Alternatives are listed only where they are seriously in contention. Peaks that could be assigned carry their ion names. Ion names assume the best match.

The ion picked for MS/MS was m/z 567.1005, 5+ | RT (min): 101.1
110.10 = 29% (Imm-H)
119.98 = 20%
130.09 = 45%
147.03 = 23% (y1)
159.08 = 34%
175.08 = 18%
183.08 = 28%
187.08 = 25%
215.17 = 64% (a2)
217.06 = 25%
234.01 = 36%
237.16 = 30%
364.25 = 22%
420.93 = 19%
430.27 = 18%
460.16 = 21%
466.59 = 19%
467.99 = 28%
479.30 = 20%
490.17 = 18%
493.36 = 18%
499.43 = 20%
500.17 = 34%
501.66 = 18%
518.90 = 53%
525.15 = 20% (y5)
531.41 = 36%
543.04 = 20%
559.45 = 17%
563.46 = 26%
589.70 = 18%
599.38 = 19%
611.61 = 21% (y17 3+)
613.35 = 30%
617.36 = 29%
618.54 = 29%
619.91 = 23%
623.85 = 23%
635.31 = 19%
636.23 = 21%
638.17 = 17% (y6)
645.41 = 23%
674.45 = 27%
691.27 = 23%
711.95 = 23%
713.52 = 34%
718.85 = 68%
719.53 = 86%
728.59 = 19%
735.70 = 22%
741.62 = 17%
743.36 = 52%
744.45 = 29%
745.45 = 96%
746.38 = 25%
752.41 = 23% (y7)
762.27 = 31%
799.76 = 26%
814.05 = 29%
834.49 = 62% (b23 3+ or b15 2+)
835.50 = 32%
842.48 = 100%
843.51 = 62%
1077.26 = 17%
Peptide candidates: {"ELPPISPEHSSEEVHQAVLNLHGIAK": "strong"}
Modifications: none; Precursor mass error: +1.7 ppm; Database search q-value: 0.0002; Organism: Homo sapiens; Residues the ladder does not order: E1-H9, S10-L19, H22-A25

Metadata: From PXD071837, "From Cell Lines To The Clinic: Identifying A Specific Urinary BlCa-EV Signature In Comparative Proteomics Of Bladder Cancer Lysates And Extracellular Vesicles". The analysed material came from Homo sapiens. The protease here was trypsin. Fragmentation: HCD; instrument: Orbitrap Eclipse. MS2 resolution: low (0.5 m/z tolerance).